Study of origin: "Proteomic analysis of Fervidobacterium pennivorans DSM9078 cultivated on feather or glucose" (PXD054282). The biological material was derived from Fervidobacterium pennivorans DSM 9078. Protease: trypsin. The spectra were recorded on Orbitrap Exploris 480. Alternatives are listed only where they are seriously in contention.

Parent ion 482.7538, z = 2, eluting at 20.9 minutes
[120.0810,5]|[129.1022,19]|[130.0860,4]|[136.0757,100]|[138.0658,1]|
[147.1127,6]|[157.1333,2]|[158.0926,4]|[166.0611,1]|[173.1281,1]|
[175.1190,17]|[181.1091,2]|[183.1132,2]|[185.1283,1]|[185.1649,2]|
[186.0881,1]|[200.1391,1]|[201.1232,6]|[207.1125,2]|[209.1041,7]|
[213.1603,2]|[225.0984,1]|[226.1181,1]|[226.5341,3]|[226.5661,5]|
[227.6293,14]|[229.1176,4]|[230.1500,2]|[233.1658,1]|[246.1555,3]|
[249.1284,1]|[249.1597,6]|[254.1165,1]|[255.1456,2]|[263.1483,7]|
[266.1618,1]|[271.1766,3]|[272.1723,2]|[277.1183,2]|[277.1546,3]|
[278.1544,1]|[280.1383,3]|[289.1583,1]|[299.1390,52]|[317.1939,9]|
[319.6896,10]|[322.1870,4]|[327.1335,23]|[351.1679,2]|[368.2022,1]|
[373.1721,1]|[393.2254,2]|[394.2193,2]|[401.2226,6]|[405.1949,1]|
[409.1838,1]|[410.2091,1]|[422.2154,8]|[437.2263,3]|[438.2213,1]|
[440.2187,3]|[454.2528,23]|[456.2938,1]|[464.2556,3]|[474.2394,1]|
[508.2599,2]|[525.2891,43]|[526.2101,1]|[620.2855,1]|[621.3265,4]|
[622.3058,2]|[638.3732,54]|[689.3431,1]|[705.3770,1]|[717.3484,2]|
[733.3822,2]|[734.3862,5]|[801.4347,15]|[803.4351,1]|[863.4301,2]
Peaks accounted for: imm. Y = 136.08; internal LA-CO = 157.13; y1-NH3 = 158.09; y1 = 175.12; internal AH-CO = 181.11; internal LA = 185.13; internal AH = 209.10; y4²⁺ = 227.63; y2 = 246.16; internal YL-CO = 249.16; y5²⁺ = 263.15; internal YL = 277.15; internal AHA = 280.14; a2 = 299.14; y3 = 317.19; y6²⁺ = 319.69; internal LAH = 322.19; b2 = 327.13; internal LAHA = 393.23; y7²⁺ = 401.22; y4-NH3 = 437.23; b3 = 440.22; y4 = 454.25; parent-NH3²⁺ = 474.24; y5-NH3 = 508.26; y5 = 525.29; y6 = 638.37; y7 = 801.43
ID: YYLAHAAR (prob. 99%)
Molecular formula: C45H65N13O11
Calculated mass: 963.4926 Da
Mass error: +0.4 ppm
Cleavages seen: 7 of 7